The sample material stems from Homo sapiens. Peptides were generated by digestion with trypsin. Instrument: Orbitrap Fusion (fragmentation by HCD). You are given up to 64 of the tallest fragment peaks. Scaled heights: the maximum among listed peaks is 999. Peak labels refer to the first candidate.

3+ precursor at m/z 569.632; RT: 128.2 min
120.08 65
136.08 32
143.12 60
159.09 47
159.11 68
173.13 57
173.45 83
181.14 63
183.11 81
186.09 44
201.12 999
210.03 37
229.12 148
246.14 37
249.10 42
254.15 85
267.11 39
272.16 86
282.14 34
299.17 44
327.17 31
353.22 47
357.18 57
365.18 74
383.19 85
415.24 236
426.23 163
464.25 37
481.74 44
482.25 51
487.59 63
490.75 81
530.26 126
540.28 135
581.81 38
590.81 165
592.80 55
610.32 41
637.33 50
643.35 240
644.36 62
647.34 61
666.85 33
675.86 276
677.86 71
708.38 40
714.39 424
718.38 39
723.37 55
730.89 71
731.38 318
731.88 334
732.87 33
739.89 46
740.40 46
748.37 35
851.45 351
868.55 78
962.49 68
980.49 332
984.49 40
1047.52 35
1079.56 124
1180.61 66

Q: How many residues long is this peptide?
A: Residues: 15.

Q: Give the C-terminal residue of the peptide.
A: R, arginine.

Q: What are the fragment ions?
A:
  201.12 a2
  714.39 y6
  851.45 y7
  731.88 y13-NH3^2+ isotope
  980.49 y8
  731.38 y13-NH3^2+
  675.86 y12^2+
  643.35 y5
  415.24 y3
  590.81 y10^2+
  426.23 y7^2+
  229.12 b2
  540.28 y9^2+
  530.26 y4
  1079.56 y9
  272.16 int(GLT)
  254.15 int(GLT-H2O)
  490.75 y8^2+
  730.89 y13-H2O^2+
  962.49 y8-H2O
  1180.61 y10
  120.08 imm. F
  181.14 y1
  647.34 y11^2+
  357.18 b3
  482.25 y8-H2O^2+ isotope
  740.40 y13^2+ isotope
  739.89 y13^2+
  186.09 int(QG)
  299.17 int(LQG)
  481.74 y8-H2O^2+
  249.10 int(EH-H2O)
  610.32 b6-H2O
  267.11 int(EH)
  581.81 y10-H2O^2+
  1047.52 b10-NH3
  666.85 y12-H2O^2+

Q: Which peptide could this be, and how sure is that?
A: DLQGLTVEHAIDSFR(+6) (prob. 99%)

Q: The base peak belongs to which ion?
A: The ion at m/z 201.12 is a2, corresponding to the first 2 residues (DL), charge 1+, minus CO.

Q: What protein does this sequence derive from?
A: U4/U6.U5 tri-snRNP-associated protein 1 (SART1, O43290), residues 253 to 267.

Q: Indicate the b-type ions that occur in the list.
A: b2 and b3.